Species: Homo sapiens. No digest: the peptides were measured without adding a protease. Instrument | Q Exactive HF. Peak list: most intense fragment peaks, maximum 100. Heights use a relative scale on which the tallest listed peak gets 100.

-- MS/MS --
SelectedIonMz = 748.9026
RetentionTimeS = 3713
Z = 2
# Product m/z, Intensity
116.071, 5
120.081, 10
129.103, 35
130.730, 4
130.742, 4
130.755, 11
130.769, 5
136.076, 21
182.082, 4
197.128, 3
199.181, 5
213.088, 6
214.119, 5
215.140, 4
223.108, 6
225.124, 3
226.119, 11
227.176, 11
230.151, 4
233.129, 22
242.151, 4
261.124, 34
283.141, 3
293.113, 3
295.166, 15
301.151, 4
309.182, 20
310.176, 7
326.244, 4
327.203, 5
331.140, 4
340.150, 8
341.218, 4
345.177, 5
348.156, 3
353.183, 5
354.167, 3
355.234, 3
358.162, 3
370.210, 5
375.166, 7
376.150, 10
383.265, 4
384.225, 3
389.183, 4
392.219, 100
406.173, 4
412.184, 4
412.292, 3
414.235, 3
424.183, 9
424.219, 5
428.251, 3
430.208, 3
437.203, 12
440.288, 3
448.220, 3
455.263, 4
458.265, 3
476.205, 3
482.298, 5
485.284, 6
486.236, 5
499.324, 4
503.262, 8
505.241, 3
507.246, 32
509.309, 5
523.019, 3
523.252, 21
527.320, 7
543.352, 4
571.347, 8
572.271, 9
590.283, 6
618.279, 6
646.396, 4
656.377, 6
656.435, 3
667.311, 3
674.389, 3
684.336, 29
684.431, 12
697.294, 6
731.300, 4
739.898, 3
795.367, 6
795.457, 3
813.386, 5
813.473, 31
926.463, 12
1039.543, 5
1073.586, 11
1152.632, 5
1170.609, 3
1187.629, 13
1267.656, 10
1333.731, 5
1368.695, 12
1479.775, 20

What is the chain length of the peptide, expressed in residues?
The peptide has 12 residues.

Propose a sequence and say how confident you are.
* KTDLLLEPYNKY	99%

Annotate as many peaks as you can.
813.473 -> b7 | 684.336 -> y5 | 136.076 -> imm(Y) | 1187.629 -> b10 | 684.431 -> b6 | 1368.695 -> y11 | 926.463 -> y7 | 1073.586 -> b9 | 1267.656 -> y10 | 571.347 -> b5 | 503.262 -> PYNK internal | 310.176 -> y2 | 375.166 -> PYN internal | 795.367 -> y6-H2O | 1039.543 -> y8 | 813.386 -> y6 | 345.177 -> b3 | 1152.632 -> y9 | 424.219 -> y3 | 543.352 -> a5 | 182.082 -> y1 | 230.151 -> b2 | 458.265 -> b4 | 1170.609 -> b10-NH3 | 656.435 -> a6 | 667.311 -> y5-NH3 | 739.898 -> parent-H2O^2 | 795.457 -> b7-H2O

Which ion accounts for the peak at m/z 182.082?
Ion y1 is the peak at m/z 182.082: the last residue (Y), charge 1+.

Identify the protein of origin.
Myosin-9 (MYH9, P35579), residues 289 to 300.